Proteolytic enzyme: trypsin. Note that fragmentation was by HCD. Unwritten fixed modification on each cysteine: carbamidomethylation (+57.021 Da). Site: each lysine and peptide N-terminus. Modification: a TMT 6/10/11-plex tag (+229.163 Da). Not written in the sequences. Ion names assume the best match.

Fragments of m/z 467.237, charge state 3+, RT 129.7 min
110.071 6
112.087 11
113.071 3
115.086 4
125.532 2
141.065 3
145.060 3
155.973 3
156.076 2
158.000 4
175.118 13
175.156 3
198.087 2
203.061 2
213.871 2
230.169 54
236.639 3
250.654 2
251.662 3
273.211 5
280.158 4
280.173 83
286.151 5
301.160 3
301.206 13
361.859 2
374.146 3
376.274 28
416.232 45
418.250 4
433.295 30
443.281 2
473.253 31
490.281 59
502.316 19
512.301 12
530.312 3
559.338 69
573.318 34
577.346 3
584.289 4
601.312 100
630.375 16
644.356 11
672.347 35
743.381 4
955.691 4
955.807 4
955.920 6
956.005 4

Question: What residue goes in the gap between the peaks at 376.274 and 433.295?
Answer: Difference 57.021, in line with glycine (G) (residue mass 57.021).

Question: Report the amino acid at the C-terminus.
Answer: The residue is lysine (K).

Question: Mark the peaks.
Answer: y1 (376.274), y2 (433.295), b1 (301.206), b2 (416.232), b3 (473.253), b4 (601.312), b5 (672.347), b6 (743.381), y3-H3PO4 (502.316), y3-H3PO4²⁺ (251.662), y4-H3PO4 (559.338), y4-H3PO4²⁺ (280.173), y5-H3PO4 (630.375), b4-NH3 (584.289), a1 (273.211), a4 (573.318), a5 (644.356), cleaved tag (230.169)

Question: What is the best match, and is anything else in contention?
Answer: ADGQAAGS[Phospho]GK
Match confidence: very high, 99%

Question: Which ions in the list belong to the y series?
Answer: y1 and y2.